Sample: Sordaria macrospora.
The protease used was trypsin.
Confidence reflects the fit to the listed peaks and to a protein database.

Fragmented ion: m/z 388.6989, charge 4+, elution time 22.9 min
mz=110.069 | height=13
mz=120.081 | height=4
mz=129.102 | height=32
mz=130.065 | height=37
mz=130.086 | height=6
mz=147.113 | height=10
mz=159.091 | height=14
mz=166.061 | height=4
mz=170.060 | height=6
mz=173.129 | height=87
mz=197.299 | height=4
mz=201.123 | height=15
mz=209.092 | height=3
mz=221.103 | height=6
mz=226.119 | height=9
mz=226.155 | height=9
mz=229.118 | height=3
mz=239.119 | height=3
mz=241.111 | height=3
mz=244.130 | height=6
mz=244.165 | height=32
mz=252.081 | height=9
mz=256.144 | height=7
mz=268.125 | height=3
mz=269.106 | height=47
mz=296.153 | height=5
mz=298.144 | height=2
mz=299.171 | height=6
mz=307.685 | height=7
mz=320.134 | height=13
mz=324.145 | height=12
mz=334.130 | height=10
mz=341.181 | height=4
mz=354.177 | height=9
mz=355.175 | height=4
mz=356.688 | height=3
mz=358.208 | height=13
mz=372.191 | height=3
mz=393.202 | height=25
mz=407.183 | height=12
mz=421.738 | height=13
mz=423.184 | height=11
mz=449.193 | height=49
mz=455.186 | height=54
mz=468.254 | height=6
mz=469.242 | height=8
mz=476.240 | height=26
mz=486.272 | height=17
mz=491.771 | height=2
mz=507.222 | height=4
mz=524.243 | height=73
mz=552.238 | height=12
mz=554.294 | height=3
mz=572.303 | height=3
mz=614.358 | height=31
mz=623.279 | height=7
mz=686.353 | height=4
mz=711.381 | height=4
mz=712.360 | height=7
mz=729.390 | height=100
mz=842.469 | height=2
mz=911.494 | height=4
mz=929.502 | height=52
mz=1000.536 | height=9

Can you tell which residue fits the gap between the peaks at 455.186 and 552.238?
Gap: 97.052 | Match: proline (P) | Residue mass: 97.053

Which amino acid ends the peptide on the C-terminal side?
Lysine, i.e. K.

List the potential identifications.
MHWPASLDKQNPK (0.99)

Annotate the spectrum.
729.390: y6 | 173.129: int SL-CO | 524.243: a4 | 455.186: b3 | 929.502: y8 | 269.106: b2 | 129.102: y1-H2O | 244.165: y2 | 614.358: y5 | 486.272: y4 | 201.123: int SL | 159.091: imm W | 358.208: y3 | 110.069: imm H | 421.738: y7^2 | 552.238: b4 | 324.145: int HW | 147.113: y1 | 226.155: y2-H2O | 1000.536: y9 | 469.242: y4-NH3 | 712.360: y6-NH3 | 307.685: y5^2 | 623.279: b5 | 468.254: y4-H2O | 244.130: int DK | 299.171: y5-NH3^2 | 130.086: y1-NH3 | 296.153: int HW-CO | 355.175: int WPA | 341.181: y3-NH3 | 711.381: y6-H2O | 911.494: y8-H2O | 356.688: y6-NH3^2 | 229.118: int LD | 241.111: a2 | 842.469: y7 | 491.771: y9-H2O^2

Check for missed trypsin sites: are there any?
1 left uncut: after K9.

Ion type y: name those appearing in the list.
y1, y2, y3, y4, y5, y6, y7, y8 and y9.

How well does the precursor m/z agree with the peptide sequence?
The expected m/z is 388.6989, making the error +0.1 ppm.